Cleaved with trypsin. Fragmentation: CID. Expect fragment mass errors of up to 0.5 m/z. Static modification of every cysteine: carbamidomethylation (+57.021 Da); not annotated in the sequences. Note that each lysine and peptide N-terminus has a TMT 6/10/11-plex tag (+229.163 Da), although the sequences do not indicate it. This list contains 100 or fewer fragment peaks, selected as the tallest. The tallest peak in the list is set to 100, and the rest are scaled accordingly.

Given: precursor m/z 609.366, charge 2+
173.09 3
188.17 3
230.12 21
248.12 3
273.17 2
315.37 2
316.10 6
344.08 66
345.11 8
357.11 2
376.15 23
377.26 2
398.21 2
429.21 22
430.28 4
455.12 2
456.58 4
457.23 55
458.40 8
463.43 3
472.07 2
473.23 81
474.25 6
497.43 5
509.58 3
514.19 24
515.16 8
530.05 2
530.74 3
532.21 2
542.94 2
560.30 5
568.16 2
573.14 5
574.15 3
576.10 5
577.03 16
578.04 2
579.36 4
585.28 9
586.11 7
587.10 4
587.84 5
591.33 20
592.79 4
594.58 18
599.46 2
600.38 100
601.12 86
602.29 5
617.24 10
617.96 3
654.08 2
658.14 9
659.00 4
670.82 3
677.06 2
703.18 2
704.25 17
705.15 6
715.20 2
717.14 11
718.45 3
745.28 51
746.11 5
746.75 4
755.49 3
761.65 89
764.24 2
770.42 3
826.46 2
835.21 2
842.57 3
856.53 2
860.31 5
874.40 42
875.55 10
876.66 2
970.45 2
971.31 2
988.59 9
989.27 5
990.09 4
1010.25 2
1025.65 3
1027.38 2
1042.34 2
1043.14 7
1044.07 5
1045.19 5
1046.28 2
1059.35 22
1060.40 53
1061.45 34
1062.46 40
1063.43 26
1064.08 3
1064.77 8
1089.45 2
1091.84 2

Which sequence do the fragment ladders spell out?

Precursor m/z 609.366, charge 2+, neutral mass 1216.717 Da.

y series, C-terminal residue first, counted from water plus a proton (19.018):
y1 376.15: +357.13 = K(+229.16)
y2 473.23: +97.08 = P
y3 560.30: +87.07 = S
y4 617.24: +56.94 = G
y5 704.25: +87.01 = S
y7 874.40: +170.15 = a gap consistent with A + V, or G + L/I
Intact peptide (MH+) less the final y ion: 343.32 = N with the terminal +229.16

b series from the N-terminal end, starting value H+ (1.007):
b1 344.08: +343.07 = N with the terminal +229.16
b2 457.23: +113.15 = L/I
b3 514.19: +56.96 = G
b5 658.14: +143.95 = a gap consistent with G + S
b6 745.28: +87.14 = S
From the last b ion to the whole peptide (MH+ - H2O): 454.43 = a gap consistent with K(+229.16) + P

The matched peptide is NLGSGSPK, calculated mass 1216.718 Da. Caveat: nothing in these steps tells L from I.

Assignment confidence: 99%
Peak labels: a1 316.10; b1 344.08; y1 376.15; y1 isotope 377.26; a2 429.21; b2 457.23; b2 isotope 458.40; y2 473.23; y2 isotope 474.25; b3 514.19; b3 isotope 515.16; y3 560.30; parent-H2O²⁺ 600.38; y4 617.24; b5 658.14; b5 isotope 659.00; y5 704.25; y5 isotope 705.15; b6 745.28; b6 isotope 746.11; y7 874.40; y7 isotope 875.55